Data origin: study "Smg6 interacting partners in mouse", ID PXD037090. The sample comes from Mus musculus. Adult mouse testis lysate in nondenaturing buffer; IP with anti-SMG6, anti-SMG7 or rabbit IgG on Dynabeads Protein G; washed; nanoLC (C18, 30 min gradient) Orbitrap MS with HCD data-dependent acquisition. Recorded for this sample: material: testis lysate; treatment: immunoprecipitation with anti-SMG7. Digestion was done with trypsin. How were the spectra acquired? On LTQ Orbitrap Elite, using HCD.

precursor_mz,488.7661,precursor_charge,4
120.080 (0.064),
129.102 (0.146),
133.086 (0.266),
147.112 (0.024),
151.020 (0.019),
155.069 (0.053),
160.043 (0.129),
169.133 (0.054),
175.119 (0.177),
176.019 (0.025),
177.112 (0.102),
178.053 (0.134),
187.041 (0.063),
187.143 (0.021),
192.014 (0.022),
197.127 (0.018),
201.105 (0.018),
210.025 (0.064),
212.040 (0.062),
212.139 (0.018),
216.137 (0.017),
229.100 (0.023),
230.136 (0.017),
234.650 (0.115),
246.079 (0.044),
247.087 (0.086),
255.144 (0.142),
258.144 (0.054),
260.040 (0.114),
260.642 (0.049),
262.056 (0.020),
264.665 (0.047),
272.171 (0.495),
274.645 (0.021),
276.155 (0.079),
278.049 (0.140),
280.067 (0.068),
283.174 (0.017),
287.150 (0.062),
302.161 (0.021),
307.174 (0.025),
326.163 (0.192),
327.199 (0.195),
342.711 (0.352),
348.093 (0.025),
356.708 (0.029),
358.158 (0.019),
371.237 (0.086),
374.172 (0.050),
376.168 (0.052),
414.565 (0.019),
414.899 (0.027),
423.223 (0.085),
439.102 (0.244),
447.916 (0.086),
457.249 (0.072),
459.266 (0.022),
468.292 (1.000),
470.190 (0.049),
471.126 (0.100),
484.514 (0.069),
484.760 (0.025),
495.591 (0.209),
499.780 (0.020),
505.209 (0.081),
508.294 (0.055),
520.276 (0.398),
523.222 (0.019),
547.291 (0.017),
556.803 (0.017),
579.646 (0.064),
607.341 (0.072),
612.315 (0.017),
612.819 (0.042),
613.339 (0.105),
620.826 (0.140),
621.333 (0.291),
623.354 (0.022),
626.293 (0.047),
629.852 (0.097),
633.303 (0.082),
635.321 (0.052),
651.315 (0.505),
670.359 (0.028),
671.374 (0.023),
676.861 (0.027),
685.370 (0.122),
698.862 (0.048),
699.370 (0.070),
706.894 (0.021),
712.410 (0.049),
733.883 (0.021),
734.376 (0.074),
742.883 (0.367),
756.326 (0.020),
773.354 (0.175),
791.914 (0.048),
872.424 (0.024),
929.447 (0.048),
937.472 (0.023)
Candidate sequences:
1. SKRSPGVFRPEQDPVPR [near certain, 99%]
Modifications: none | Elemental formula: C85H138N28O25 | Calculated monoisotopic mass: 1951.0388 Da | Matched intensity: 41% | Cleavages seen: 12 of 16 | Measured neutral mass: 1951.035 Da
Ion assignments: 175.119 y1 +R, 272.171 y2 +P, 371.237 y3 +V, 468.292 y4 +P, 234.650 y4 2+, 937.472 y8, 547.291 y9 2+ +R, 620.826 y10 2+ +F, 670.359 y11 2+ +V, 579.646 y15 3+, 216.137 b2 +SK, 459.266 b4 +RS, 230.136 b4 2+, 613.339 b6 +PG, 307.174 b6 2+, 712.410 b7 +V, 356.708 b7 2+, 508.294 b9 2+ +FR, 414.565 b11 3+ +PE, 685.370 b12 2+ +Q, 457.249 b12 3+, 742.883 b13 2+ +D, 495.591 b13 3+, 255.144 y2-NH3, 612.315 y10-NH3 2+, 499.780 b9-NH3 2+, 676.861 b12-NH3 2+, 733.883 b13-H2O 2+, 734.376 b13-NH3 2+, 484.514 precursor-NH3 4+, 169.133 internal PV-CO, 197.127 internal PV, 470.190 internal PEQD, 120.080 immonium F, 414.899 b11 3+ isotope, 484.760 precursor-NH3 4+ isotope